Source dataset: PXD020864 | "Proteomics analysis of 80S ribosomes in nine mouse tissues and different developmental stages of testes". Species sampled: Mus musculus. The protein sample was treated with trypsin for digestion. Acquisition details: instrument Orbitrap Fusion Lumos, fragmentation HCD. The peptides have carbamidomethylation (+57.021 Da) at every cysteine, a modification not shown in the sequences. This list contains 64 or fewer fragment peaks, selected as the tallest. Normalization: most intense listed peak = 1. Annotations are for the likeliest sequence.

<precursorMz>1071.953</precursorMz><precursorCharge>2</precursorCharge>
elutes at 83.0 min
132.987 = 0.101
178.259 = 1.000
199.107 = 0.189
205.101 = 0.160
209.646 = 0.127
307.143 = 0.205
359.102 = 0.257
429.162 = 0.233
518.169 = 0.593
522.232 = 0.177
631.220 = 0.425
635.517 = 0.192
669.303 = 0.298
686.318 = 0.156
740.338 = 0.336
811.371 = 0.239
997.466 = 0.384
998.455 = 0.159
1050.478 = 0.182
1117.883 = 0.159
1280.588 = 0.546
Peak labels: a2 = 205.10 | y2 = 307.14 | PTDD internal = 429.16 | y5 = 522.23 | PTDDSD internal = 631.22 | y6 = 669.30 | y7 = 740.34 | y8 = 811.37 | y9 = 997.47 | y11 = 1280.59
Proposed peptides:
* MTPTDDSDPWWAAFSGACK, 90%
Elemental formula: C94H131N23O31S2; Share of listed intensity explained: 49%; Backbone bonds with an ion: 7 of 18; Protein: Aminoacylase-1 (Acy1, Q99JW2); Residues: 314-332; Organism: Mus musculus; Precursor neutral mass: 2141.891 Da